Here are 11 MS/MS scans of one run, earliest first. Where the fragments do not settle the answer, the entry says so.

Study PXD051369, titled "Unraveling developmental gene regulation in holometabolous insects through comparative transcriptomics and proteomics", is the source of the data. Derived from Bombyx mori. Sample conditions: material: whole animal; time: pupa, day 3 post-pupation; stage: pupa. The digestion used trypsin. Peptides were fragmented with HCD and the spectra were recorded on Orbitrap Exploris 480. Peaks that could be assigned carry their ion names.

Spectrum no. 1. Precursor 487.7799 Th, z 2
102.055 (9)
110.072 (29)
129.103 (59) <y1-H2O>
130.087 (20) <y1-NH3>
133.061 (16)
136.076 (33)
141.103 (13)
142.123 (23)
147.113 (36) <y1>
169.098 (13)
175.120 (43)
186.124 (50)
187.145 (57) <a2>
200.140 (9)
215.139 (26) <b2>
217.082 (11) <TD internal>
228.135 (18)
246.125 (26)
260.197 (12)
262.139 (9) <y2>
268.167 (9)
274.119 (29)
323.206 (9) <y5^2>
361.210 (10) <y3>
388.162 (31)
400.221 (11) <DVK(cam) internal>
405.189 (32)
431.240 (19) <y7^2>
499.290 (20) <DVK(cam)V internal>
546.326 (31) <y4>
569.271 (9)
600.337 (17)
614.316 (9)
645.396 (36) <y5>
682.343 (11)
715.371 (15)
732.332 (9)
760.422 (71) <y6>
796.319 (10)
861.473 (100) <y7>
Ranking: {"ITDVK(cam)VDK": 0.75, "another sequence or form": 0.25}

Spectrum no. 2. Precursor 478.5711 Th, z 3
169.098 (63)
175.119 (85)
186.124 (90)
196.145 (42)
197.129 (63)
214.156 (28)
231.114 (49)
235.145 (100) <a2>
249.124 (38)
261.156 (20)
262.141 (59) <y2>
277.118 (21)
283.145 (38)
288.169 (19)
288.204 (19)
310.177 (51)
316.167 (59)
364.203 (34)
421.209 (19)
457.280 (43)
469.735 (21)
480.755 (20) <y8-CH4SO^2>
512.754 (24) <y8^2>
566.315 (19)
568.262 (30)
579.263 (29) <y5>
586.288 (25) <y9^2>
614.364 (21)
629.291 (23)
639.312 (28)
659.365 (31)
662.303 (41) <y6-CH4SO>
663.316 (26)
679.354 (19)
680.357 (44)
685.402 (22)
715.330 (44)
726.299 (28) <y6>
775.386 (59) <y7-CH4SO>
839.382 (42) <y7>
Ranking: {"VYFK(cam)IM(ox)STEDK": 0.85, "(cam)-VYFKIM(ox)STEDK": 0.05}
These differ only in where the modification sits.

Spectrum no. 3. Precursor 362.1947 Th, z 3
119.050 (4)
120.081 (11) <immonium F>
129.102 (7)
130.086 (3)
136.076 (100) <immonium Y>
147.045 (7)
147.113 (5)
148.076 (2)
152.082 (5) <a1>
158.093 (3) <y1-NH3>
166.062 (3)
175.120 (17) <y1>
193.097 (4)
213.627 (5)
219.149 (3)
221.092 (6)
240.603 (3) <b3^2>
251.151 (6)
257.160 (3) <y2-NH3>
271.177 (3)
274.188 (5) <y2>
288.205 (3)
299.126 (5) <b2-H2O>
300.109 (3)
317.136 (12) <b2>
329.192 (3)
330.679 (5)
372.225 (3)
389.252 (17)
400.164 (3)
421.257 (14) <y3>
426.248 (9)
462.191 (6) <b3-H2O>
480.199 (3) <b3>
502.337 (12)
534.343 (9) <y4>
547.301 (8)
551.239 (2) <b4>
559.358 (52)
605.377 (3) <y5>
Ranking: {"(ac)-HHYALFVR": 0.85, "another sequence or form": 0.15}

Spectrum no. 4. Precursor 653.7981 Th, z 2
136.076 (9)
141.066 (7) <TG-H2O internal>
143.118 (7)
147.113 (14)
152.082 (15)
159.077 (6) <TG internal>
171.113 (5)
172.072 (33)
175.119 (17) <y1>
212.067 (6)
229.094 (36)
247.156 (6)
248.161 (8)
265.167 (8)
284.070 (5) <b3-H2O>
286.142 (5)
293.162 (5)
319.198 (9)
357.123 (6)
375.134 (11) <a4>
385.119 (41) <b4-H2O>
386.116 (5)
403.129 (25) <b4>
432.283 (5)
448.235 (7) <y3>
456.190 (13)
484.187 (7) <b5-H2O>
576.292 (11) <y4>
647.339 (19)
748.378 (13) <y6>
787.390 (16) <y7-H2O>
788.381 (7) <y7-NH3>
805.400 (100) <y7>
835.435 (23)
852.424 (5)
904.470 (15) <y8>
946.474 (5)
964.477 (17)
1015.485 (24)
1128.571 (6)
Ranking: {"C(pyrocam)TGTVGTAQC(cam)LR": 0.70, "another sequence or form": 0.30}

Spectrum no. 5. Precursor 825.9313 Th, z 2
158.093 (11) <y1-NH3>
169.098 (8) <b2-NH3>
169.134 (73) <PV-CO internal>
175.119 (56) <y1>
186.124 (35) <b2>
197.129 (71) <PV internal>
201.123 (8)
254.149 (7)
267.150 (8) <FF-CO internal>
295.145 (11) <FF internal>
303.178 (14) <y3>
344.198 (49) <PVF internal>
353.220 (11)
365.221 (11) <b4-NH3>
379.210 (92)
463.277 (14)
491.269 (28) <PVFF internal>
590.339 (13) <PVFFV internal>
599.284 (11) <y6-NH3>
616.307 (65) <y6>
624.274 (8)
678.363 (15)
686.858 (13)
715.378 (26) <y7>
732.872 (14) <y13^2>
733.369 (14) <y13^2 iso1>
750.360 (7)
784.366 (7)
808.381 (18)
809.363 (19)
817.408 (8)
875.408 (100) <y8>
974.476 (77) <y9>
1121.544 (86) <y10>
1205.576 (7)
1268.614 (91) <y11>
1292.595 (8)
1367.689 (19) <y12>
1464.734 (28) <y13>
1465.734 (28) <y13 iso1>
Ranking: {"GKPVFFVC(cam)VPSEGAR via the M+1 peak": 0.99}

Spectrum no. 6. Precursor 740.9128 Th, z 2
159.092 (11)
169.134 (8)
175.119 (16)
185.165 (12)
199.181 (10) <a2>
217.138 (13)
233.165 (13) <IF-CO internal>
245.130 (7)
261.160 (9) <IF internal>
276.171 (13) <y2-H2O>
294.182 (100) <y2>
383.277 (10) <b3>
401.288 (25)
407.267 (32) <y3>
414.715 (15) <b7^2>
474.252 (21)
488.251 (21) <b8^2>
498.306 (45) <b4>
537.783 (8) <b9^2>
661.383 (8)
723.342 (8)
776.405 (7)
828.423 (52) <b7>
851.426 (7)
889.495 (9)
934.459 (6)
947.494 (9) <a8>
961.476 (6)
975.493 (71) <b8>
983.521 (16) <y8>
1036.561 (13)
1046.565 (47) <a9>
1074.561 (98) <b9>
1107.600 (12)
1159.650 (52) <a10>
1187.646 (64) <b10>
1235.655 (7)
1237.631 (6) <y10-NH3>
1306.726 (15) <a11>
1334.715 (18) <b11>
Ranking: {"IIRN(deam)SNEFVIFK": 0.98}

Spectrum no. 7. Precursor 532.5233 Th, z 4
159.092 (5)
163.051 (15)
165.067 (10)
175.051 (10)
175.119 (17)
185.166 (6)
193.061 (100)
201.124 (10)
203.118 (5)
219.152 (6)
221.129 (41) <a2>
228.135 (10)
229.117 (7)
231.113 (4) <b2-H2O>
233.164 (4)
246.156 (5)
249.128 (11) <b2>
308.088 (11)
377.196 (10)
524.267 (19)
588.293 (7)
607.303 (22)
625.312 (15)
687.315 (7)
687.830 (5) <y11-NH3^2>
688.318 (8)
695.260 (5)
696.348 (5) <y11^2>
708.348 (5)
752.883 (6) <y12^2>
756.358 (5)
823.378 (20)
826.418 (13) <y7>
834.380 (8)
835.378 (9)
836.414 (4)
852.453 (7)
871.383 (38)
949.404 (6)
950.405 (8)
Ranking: {"TFVQFLQK(cam)DHFEAFGQK": 0.20, "TFVQFLQKDH(cam)FEAFGQK": 0.15, "another sequence or form": 0.65}
These differ only in where the modification sits.

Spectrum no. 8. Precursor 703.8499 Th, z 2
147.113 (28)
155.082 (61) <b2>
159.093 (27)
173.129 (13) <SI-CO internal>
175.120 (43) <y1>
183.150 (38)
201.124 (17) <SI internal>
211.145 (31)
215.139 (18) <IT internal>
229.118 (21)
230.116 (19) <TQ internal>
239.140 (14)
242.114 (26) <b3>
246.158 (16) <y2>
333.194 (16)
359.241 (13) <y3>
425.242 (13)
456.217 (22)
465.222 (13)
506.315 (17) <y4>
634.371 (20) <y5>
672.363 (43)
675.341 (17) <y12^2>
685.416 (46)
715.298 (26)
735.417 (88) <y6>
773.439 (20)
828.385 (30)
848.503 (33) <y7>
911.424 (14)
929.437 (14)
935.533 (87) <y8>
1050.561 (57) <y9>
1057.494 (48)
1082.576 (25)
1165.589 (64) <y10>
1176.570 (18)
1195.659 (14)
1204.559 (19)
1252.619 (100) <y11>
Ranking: {"GPSDDSITQFLAR": 0.75, "another sequence or form": 0.25}

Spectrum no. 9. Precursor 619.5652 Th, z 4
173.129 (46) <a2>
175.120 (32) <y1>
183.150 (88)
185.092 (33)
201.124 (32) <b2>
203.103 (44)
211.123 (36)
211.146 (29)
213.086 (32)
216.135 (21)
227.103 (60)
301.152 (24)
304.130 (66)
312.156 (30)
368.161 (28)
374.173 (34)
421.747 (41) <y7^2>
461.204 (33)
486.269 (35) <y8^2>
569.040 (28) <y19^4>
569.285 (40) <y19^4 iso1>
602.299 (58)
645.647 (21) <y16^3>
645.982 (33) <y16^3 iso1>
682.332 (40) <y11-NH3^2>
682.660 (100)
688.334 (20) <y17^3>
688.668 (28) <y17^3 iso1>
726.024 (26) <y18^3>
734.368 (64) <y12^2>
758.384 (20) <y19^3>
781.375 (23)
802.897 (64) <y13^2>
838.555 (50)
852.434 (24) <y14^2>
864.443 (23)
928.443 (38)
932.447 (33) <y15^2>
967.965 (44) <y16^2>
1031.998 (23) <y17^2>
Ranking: {"LSPLQAC(cam)VHSFFDELREPTAR via the M+2 peak": 0.99}

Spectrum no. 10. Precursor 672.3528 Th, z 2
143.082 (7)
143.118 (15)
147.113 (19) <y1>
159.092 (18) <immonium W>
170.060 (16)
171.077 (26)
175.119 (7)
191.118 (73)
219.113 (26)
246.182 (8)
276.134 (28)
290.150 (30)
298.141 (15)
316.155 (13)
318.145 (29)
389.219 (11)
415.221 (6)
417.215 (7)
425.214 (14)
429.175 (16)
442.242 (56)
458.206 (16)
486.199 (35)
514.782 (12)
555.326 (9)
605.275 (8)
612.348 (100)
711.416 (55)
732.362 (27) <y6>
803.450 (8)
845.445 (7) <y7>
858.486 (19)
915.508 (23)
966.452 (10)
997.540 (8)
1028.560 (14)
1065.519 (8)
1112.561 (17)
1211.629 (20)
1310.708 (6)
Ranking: {"WPTLIPEMVEK via the M+1 peak": 0.35, "EIQQRKEQER": 0.05, "another sequence or form": 0.60}
Another sequence also explains some of the peaks.

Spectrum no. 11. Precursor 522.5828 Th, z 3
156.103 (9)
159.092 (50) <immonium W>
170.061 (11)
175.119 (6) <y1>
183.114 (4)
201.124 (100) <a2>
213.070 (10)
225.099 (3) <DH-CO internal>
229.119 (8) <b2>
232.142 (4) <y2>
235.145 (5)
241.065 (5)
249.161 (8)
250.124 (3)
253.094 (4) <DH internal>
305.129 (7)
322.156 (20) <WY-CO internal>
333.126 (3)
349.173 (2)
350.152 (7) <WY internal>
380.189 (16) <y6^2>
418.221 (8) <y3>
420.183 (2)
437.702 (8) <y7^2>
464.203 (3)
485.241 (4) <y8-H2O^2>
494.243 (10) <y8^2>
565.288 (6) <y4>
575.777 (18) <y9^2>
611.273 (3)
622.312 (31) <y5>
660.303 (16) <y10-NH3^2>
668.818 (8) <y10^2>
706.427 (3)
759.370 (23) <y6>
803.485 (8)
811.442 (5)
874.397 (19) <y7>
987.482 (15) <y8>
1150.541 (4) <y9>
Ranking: {"DIWYLDHGFWGR via the M+1 peak": 0.99}